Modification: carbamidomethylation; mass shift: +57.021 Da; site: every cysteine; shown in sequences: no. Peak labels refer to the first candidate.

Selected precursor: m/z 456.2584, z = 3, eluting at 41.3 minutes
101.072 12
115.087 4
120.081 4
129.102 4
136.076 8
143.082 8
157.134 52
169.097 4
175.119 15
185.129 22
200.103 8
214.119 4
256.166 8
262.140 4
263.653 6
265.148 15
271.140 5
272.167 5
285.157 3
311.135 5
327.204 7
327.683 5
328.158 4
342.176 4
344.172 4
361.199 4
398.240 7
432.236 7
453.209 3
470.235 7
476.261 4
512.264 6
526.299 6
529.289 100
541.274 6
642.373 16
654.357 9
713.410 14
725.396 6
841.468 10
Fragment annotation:
y1 +R	175.119
y2 +W	361.199
y3 +A	432.236
y4 +P	529.289
y4^2	265.148
y5 +L	642.373
y6 +A	713.410
y7 +Q	841.468
b2 +AI	185.129
b3 +A	256.166
b4 +A	327.204
b5 +A	398.240
b6 +Q	526.299
b7 +Q	654.357
b8 +A	725.396
y2-17	344.172
y4-17	512.264
a2	157.134
internal AA-28	115.087
internal AA	143.082
internal PA	169.097
internal AQ	200.103
internal AAA	214.119
internal AAQ	271.140
internal AQQ	328.158
internal AAAQ	342.176
immonium Q	101.072
ID: AIAAAQQALPAWR
Est. probability: 99%
Modifications: none | Molecular formula: C62H99N19O16 | Mass error: +1.2 ppm | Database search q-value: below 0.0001 | Source protein: Succinate-semialdehyde dehydrogenase (GPY51_03460, A0A6L9JMJ0) | Residues: 54-66 | Species: Photorhabdus laumondii

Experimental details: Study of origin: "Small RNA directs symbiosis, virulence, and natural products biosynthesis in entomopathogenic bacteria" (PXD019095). Sample origin: Photorhabdus laumondii. Peptides were produced with trypsin as the protease. The measurements were made on Q Exactive.